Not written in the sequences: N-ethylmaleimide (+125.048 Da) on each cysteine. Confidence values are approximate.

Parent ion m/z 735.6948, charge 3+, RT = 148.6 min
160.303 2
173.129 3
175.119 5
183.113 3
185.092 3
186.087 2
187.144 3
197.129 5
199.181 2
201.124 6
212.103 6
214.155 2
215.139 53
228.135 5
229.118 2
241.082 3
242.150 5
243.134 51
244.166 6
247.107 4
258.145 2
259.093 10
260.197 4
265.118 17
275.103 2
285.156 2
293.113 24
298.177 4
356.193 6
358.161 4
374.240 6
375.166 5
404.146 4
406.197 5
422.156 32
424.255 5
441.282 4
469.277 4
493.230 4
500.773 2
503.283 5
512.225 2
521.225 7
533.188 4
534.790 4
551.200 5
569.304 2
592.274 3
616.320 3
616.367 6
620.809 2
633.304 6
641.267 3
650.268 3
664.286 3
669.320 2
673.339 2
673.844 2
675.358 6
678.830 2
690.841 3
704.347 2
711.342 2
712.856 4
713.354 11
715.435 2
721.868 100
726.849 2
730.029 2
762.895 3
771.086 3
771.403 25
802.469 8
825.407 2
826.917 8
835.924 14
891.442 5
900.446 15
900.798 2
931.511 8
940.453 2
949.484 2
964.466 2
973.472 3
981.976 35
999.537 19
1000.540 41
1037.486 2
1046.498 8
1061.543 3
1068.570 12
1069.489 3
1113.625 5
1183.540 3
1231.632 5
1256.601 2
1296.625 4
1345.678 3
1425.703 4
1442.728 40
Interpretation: IEYEEVPNYHESVLENLK
Confidence: 99%
PTMs: none; Monoisotopic mass: 2204.0637 Da; Cleavages seen: 16 of 17; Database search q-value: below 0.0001; Protein match: Ubiquitin carboxyl-terminal hydrolase 36 (scny, Q9VRP5); Taxon: Drosophila melanogaster; Precursor neutral mass: 2204.063 Da
Ions assigned:
197.129 internal VP
201.124 internal EV-CO
212.103 internal PN
215.139 a2
229.118 internal EV
241.082 internal EE-H2O
243.134 b2
259.093 internal EE
260.197 y2
265.118 internal EY-CO
275.103 internal EY-H2O
293.113 internal EY
358.161 internal EEV
374.240 y3
375.166 internal PNY
404.146 internal EYE-H2O
406.197 b3
422.156 internal EYE
503.283 y4
512.225 internal PNYH
521.225 internal YEEV
534.790 y9++
551.200 internal EYEE
616.320 y10++
616.367 y5
641.267 internal PNYHE
664.286 b5
673.339 y11++
673.844 y11++ isotope
712.856 y12-H2O++
713.354 y12-NH3++
715.435 y6
721.868 y12++
762.895 y13-NH3++
771.403 y13++
802.469 y7
826.917 y14-H2O++
835.924 y14++
891.442 y15-H2O++
900.446 y15++
931.511 y8
973.472 y16-NH3++
981.976 y16++
1037.486 y17-H2O++
1046.498 y17++
1068.570 y9
1231.632 y10
1345.678 y11
1425.703 y12-NH3
1442.728 y12
Probably co-isolated: GGIQLPVQPQAGFR/2 at m/z 734.41, with y1 175.119, b3 228.135, b4 356.193, b5 469.277, y6 675.358, y9 999.537

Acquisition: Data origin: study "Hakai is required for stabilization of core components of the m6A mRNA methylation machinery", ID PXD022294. Sample organism: Drosophila melanogaster. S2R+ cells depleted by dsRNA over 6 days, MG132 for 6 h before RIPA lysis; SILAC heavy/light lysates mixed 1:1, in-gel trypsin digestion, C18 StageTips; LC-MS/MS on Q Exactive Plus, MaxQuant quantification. The sample: strain: S2R+; material: cells; genotype: control knockdown (lacZ dsRNA). Digest: trypsin. Instrument: Q Exactive Plus (fragmentation by HCD).